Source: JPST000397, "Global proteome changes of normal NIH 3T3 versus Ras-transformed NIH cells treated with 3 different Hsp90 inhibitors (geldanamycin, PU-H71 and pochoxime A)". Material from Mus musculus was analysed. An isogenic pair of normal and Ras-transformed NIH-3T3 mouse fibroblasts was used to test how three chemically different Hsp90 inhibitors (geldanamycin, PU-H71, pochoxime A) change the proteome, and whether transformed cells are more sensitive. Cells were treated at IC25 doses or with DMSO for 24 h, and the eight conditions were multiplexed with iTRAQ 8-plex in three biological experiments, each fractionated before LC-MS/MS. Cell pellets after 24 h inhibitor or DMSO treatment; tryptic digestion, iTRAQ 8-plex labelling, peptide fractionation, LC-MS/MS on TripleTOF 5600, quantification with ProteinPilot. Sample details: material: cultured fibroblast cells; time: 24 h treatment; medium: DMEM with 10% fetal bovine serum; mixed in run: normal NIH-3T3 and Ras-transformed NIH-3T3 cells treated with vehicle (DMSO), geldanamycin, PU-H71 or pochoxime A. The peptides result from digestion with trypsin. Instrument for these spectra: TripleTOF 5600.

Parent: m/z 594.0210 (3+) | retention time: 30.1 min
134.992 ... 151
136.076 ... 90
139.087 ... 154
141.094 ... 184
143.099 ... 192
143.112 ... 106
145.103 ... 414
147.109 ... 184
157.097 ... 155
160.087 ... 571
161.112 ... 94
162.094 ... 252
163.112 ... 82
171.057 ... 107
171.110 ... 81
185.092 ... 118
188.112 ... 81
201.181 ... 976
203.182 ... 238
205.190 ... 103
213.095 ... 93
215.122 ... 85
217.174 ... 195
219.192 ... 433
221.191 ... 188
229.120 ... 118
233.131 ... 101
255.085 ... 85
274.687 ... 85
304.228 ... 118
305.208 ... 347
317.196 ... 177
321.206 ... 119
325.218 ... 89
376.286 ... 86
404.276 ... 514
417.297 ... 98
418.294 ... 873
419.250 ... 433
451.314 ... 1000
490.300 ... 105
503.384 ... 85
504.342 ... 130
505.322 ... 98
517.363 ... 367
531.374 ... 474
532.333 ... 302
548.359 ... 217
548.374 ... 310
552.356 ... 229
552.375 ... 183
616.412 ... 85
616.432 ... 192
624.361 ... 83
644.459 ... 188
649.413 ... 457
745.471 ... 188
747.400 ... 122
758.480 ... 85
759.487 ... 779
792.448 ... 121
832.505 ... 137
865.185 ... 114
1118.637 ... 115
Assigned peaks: b1 = 418.294; y5++ = 419.250; y1 = 451.314; a2 = 503.384; b2 = 531.374; y2 = 552.356; b3 = 644.459; y3 = 649.413; b4 = 759.487
Best candidate: [+304.2054]-LLLDPSSTPTK[+304.2054] (0.99)
Modifications: an iTRAQ 8-plex tag on the N-terminus and an iTRAQ 8-plex tag on K11; Formula: C66[13C]14H138N18[15N]2O24; Monoisotopic mass: 1779.0603 Da; Share of listed intensity explained: 31%; Bonds covered: 8 of 10; Protein: Ragulator complex protein LAMTOR1 (Lamtor1, Q9CQ22); Location: 21-31